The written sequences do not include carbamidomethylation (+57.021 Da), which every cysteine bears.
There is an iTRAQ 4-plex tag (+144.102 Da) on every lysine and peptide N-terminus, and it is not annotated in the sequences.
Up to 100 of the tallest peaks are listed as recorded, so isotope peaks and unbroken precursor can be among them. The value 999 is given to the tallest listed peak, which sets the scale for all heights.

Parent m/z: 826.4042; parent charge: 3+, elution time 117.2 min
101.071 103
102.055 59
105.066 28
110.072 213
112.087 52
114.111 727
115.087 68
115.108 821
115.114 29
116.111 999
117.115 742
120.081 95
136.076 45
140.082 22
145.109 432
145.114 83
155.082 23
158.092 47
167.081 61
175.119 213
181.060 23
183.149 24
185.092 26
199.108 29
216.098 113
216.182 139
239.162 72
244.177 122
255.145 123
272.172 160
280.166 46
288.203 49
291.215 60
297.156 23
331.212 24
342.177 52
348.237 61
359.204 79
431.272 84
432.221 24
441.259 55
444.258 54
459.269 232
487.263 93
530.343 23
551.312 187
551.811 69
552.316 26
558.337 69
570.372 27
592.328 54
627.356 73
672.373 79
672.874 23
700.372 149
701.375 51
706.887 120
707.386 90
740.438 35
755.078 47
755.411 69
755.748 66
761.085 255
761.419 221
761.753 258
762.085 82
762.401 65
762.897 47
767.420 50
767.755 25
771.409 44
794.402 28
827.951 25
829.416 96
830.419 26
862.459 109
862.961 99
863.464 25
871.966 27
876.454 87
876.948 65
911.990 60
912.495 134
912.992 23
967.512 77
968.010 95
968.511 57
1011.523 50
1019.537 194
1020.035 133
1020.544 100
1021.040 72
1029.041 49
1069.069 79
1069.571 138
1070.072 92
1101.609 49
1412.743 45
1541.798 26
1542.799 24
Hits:
1. VSQVS(ph)LES(ph)LEKENVQSPR | high
PTMs: phosphorylation on S5 and phosphorylation on S8 | Monoisotopic mass: 2476.1855 Da | Mass error: +2.1 ppm | Bonds covered: 12 of 17 | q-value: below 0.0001 | Organism: Mus musculus | Observed mass: 2476.191 Da
Identified fragments:
- 175.119: y1 +R
- 272.172: y2 +P
- 359.204: y3 +S
- 487.263: y4 +Q
- 700.372: y6 +NV
- 829.416: y7 +E
- 1101.609: y8 +K
- 551.312: y8++
- 672.373: y10++ +LE
- 244.177: b1 +V
- 331.212: b2 +S
- 459.269: b3 +Q
- 558.337: b4 +V
- 158.092: y1-NH3
- 255.145: y2-NH3
- 342.177: y3-NH3
- 706.887: y11-H3PO4++
- 1541.798: y12-H3PO4
- 771.409: y12-H3PO4++
- 441.259: b3-H2O
- 627.356: b5-H3PO4
- 740.438: b6-H3PO4
- 216.182: a1
- 431.272: a3
- 530.343: a4
- 101.071: imm Q
- 102.055: imm E
- 112.087: imm R-NH3
- 145.109: tag ion
- 114.111: tag reporter
- 115.108: tag reporter
- 115.114: tag reporter
- 116.111: tag reporter
- 117.115: tag reporter
- 551.811: y8++ isotope
- 552.316: y8++ 2nd isotope
- 672.874: y10++ isotope
- 701.375: y6 isotope
- 707.386: y11-H3PO4++ isotope
- 830.419: y7 isotope
- 1542.799: y12-H3PO4 isotope

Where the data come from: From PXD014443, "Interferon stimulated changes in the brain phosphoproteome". Species of origin: Mus musculus. Recorded for this sample: material: primary astrocytes; extract: singly phosphorylated peptides; fraction: 2. The digest was prepared with trypsin. The measurements were made on Q Exactive.